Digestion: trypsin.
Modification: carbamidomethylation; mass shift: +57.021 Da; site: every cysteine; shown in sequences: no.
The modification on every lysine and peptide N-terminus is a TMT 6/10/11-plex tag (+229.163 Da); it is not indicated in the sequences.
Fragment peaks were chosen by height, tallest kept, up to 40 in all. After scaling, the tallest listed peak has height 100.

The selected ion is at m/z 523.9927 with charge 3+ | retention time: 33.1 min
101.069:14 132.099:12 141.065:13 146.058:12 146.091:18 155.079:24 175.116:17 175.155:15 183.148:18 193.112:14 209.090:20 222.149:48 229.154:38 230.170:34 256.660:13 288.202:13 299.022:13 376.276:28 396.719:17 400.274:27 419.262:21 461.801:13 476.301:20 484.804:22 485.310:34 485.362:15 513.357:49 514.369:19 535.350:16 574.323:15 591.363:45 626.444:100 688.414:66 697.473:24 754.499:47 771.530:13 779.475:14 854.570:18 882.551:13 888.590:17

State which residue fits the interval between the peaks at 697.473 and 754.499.
A gap of 57.026 fits glycine (G), residue mass 57.021.

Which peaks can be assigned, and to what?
[(376.276, "y(1)"), (591.363, "y(4)"), (688.414, "y(5)"), (400.274, "b(2)"), (513.357, "b(3)"), (626.444, "b(4)"), (697.473, "b(5)"), (754.499, "b(6)"), (882.551, "b(7)"), (485.362, "a(3)"), (230.170, "tag ion")]

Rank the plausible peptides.
1. AVLLAGQPGTGK, 99%

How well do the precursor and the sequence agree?
Calc. m/z 523.9958, error -5.9 ppm.